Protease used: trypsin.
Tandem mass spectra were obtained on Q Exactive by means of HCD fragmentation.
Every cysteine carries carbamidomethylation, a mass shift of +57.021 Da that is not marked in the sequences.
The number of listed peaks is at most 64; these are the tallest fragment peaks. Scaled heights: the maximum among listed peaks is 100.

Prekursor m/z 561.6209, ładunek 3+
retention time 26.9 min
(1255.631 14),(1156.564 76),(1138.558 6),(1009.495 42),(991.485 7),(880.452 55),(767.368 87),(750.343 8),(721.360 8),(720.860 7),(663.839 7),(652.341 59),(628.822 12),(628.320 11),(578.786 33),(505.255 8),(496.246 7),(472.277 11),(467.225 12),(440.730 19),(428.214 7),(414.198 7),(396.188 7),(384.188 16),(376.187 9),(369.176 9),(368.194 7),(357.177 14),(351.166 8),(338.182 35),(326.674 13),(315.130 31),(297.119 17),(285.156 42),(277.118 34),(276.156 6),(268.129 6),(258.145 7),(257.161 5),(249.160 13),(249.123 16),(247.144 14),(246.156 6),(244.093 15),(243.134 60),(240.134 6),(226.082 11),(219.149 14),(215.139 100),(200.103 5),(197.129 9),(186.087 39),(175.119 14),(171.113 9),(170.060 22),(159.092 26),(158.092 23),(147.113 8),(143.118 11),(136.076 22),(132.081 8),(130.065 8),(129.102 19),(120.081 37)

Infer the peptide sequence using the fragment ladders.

For the precursor at m/z 561.6209 in charge state 3+, the neutral mass is 1681.841 Da.

y series, read from the C-terminus, starting from water plus a proton (19.018):
y1 175.119: +156.101 = R
y2 338.182: +163.063 = Y
y3 467.225: +129.043 = E
y5 652.341: +185.116 = a gap that could be G + K
y6 767.368: +115.027 = a gap consistent with D
y7 880.452: +113.084 = L/I
y8 1009.495: +129.043 = E
y9 1156.564: +147.069 = F
y10 1255.631: +99.067 = V
The last y ion falls 427.22 short of MH+, which corresponds to a gap (residues unknown)

Here is the b series, read from the N-terminus and starting from a proton (1.007):
b2 243.134: +242.127 = a gap that could be E + L/I, or K + N
b3 357.177: +114.043 = N
b4 428.214: +71.037 = A

The steps fix {242.127}NAVFEL{115.027}{185.116}EYR, where a mass stands for residues that they leave open. Each L may be isoleucine.

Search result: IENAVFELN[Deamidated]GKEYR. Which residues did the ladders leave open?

242.127 = IE (calculated 242.127)
115.027 = N[Deamidated] (calculated 115.027)
185.116 = GK (calculated 185.116)
Its calculated mass is 1681.831 Da, and the precursor gives 1681.841.

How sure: secure, 99%
Peak identities:
* 175.119 = y(1)
* 338.182 = y(2)
* 467.225 = y(3)
* 652.341 = y(5)
* 326.674 = y(5)++
* 767.368 = y(6)
* 384.188 = y(6)++
* 880.452 = y(7)
* 440.730 = y(7)++
* 1009.495 = y(8)
* 505.255 = y(8)++
* 1156.564 = y(9)
* 578.786 = y(9)++
* 1255.631 = y(10)
* 628.320 = y(10)++
* 663.839 = y(11)++
* 720.860 = y(12)++
* 243.134 = b(2)
* 357.177 = b(3)
* 428.214 = b(4)
* 158.092 = y(1)-NH3
* 750.343 = y(6)-NH3
* 991.485 = y(8)-H2O
* 496.246 = y(8)-H2O++
* 1138.558 = y(9)-H2O
* 215.139 = a(2)
* 143.118 = internal AV-CO
* 171.113 = internal AV
* 186.087 = internal NA
* 219.149 = internal VF-CO
* 226.082 = internal EN-H2O
* 240.134 = internal KE-H2O
* 244.093 = internal EN
* 247.144 = internal VF
* 249.123 = internal FE-CO
* 258.145 = internal KE
* 277.118 = internal FE
* 285.156 = internal NAV
* 297.119 = internal ENA-H2O
* 315.130 = internal ENA
* 376.187 = internal VFE
* 414.198 = internal ENAV
* 120.081 = imm(F)
* 136.076 = imm(Y)
* 628.822 = y(10)++ isotope
* 721.360 = y(12)++ isotope